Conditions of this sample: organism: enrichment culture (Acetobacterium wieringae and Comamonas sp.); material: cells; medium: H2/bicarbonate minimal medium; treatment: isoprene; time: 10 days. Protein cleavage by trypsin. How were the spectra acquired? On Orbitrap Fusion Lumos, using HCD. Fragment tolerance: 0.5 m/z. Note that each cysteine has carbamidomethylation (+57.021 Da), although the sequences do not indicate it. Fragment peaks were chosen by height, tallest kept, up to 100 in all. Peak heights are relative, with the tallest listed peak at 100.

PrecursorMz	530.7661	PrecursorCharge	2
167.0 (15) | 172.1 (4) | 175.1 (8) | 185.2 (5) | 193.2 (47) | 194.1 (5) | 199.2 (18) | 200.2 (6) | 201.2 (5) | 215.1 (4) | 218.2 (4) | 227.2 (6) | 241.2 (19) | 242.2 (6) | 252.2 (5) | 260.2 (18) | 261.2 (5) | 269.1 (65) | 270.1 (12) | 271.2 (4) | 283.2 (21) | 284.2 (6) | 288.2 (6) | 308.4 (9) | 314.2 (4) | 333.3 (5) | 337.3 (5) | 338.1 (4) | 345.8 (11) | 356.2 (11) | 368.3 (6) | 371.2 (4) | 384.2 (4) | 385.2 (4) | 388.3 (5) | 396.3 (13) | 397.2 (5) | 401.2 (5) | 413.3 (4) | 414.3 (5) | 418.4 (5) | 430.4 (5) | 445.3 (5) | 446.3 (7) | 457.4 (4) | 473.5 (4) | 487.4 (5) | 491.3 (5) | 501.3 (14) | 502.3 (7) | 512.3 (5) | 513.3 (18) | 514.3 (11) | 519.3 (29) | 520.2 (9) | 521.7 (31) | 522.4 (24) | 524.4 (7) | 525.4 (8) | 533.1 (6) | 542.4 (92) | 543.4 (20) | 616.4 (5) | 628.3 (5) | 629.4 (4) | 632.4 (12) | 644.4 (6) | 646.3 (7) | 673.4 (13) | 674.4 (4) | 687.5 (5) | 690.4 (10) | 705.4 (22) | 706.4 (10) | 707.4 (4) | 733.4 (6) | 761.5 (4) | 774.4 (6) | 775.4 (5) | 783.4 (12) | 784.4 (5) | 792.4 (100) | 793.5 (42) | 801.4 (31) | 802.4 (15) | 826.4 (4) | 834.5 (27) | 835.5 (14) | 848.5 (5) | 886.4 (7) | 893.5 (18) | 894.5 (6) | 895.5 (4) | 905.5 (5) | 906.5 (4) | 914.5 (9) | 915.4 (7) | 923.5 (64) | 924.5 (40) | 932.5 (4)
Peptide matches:
1. HMSYPGQLK (confidence 99%)
Modified residues: none | Share of listed intensity explained: 56% | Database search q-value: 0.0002 | Order taken from the database: none
Peak labels: 260.2 -> y2; 388.3 -> y3; 445.3 -> y4; 542.4 -> y5; 705.4 -> y6; 792.4 -> y7; 923.5 -> y8; 269.1 -> b2; 356.2 -> b3; 519.3 -> b4; 616.4 -> b5; 673.4 -> b6; 801.4 -> b7; 914.5 -> b8; 371.2 -> y3-17; 525.4 -> y5-17; 905.5 -> y8-18; 501.3 -> b4-18; 783.4 -> b7-18; 241.2 -> a2; 491.3 -> a4; 521.7 -> p-18^2+; 520.2 -> b4 iso1; 543.4 -> y5 iso1; 674.4 -> b6 iso1; 706.4 -> y6 iso1; 793.5 -> y7 iso1; 802.4 -> b7 iso1; 915.4 -> b8 iso1; 924.5 -> y8 iso1